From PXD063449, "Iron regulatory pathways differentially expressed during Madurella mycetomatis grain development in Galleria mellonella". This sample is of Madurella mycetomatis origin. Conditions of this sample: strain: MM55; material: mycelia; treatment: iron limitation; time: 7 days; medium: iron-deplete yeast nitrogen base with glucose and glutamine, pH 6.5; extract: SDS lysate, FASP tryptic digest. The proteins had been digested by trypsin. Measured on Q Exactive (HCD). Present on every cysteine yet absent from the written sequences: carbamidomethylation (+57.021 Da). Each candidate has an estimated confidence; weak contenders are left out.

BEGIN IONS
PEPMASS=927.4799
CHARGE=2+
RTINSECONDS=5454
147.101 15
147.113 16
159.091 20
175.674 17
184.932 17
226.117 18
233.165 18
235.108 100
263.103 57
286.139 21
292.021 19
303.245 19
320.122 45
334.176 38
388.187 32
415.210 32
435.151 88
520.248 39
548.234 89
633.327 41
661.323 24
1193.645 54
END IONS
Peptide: DFGDLIVSDIKDEFIK
How sure: 90%
Other possibilities: nothing close
Elemental formula: C85H132N18O28 | Calculated mass: 1852.9458 Da | Cleavages seen: 6 of 15 | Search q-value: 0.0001 | From protein: Endothelin-converting enzyme 1 (MMYC01_201511, A0A175WEE0) | Neutral mass: 1852.945 Da | Order not fixed by the main ion series: D1-F2, V7-I15
Assignments: y1 147.113, a2 235.108, b2 263.103, internal GDL 286.139, b3 320.122, b4 435.151, b5 548.234, y5-H2O 633.327, b6 661.323, y10 1193.645